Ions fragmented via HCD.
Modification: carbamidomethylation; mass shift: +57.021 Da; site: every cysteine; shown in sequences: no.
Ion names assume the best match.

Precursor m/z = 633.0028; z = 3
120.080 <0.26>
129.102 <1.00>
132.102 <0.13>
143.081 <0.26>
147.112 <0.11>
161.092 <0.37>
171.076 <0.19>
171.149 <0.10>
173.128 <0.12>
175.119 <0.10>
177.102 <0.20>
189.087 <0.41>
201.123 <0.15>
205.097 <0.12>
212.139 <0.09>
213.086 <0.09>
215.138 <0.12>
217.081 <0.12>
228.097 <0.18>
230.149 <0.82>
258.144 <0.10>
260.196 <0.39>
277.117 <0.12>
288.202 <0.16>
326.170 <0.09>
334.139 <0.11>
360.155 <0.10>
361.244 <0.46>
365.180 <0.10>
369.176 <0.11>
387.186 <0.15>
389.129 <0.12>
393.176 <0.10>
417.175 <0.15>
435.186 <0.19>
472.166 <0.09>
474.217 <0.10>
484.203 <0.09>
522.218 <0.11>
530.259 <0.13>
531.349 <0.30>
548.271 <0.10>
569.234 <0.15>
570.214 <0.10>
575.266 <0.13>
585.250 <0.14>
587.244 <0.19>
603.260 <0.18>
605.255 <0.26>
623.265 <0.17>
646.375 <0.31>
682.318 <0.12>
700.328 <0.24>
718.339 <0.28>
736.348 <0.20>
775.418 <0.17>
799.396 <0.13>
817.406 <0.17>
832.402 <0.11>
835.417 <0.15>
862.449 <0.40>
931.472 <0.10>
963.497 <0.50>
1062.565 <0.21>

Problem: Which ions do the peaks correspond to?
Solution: y1 (132.10) | y2 (260.20) | y3 (361.24) | y5 (531.35) | y6 (646.38) | y7 (775.42) | y8 (862.45) | y9 (963.50) | y10 (1062.57) | b2 (189.09) | b4 (393.18) | b5 (522.22) | b6 (623.27) | b7 (736.35) | b8 (835.42) | b2-H2O (171.08) | b3-H2O (228.10) | b6-H2O (605.26) | b7-H2O (718.34) | b8-H2O (817.41) | a2 (161.09) | a4 (365.18) | internal VT-CO (173.13) | internal GF-CO (177.10) | internal VT (201.12) | internal GF (205.10) | internal TK-H2O (212.14) | internal TL (215.14) | internal SE (217.08) | internal TK (230.15) | internal FE (277.12) | internal GFE (334.14) | internal DGIT (387.19) | internal SEDG (389.13) | internal TGFE (435.19) | F immonium (120.08)

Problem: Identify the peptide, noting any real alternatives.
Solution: STGFETLVVTSEDGITKI (confidence 99%)

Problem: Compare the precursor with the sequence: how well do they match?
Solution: Since the calculated m/z is 632.9982, the error works out to +7.3 ppm.

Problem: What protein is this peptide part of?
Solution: Enoyl-CoA delta isomerase 2 (ECI2, O75521), residues 136 to 153.

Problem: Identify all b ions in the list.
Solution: b2, b4, b5, b6, b7 and b8.